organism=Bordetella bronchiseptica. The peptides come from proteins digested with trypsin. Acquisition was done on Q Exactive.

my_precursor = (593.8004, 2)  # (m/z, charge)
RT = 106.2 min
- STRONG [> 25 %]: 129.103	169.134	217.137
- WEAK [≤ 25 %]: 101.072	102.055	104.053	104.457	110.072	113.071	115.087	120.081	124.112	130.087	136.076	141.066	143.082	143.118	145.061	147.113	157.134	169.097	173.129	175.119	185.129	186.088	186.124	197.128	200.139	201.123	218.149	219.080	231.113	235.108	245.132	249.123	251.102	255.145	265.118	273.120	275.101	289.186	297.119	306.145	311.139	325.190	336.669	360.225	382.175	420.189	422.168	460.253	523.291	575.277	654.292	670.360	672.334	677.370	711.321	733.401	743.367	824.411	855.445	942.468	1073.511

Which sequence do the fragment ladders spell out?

For the precursor at m/z 593.8004 in charge state 2+, the neutral mass is 1185.586 Da.

y ions read from the C-terminal end; the starting point is water plus a proton (19.018):
y1 147.113: +128.095 = K
y2 218.149: +71.036 = A
y3 289.186: +71.037 = A
y4 360.225: +71.039 = A
y5 523.291: +163.066 = Y
y6 670.360: +147.069 = F
y8 855.445: +185.085 = a gap, perhaps A + N, or G + Q
y9 942.468: +87.023 = S
y10 1073.511: +131.043 = M
From the end of the y ladder to the whole peptide (MH+): 113.08 = L/I

Together the steps give LMS<gap 185.085>FYAAAK, with each open stretch written as its mass. Mass does not tell L from I, so L stands for either.

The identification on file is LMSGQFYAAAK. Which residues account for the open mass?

Gap 185.085 -> GQ (185.080)
The peptide's calculated mass is 1185.585 Da.

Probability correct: 0.99
What each peak is:
mz,ion
217.14,a2
129.10,y1-H2O
136.08,Imm-Y
942.47,y9
147.11,y1
104.05,Imm-M
120.08,Imm-F
101.07,Imm-Q
245.13,b2
360.23,y4
273.12,int. SGQ
670.36,y6
523.29,y5
289.19,y3
130.09,y1-NH3
218.15,y2
855.45,y8
382.18,int. FYA
420.19,int. SGQF
1073.51,y10
200.14,y2-H2O
306.15,int. YAA
201.12,y2-NH3
Likely co-fragmented peptide: LAAQHGVM[+15.9949]LVAPDTSPR, charge 3, m/z 593.65; its peaks: y1 175.12, b2 185.13, y4 460.25, y5 575.28, y6 672.33, b7 677.37, y7 743.37, b8 824.41